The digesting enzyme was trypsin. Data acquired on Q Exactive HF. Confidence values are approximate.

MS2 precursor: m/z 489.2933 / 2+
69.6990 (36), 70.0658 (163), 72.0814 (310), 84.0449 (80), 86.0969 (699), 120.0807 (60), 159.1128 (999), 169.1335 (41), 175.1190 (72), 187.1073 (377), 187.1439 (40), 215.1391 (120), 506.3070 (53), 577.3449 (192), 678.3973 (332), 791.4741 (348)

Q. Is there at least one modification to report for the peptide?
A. None to report.

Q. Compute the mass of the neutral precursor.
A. Subtract 1.00728 from the m/z and multiply the result by 2: 976.572 Da.

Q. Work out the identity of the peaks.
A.
m/z 72.0814: imm V
m/z 86.0969: imm L/I
m/z 120.0807: imm F
m/z 159.1128: a2+
m/z 175.1190: y1+
m/z 187.1073: b2+
m/z 187.1439: internal LT-CO
m/z 215.1391: internal LT
m/z 506.3070: y4+
m/z 577.3449: y5+
m/z 678.3973: y6+
m/z 791.4741: y7+

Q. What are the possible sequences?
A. SVLTAAFLR
Estimated probability: 0.99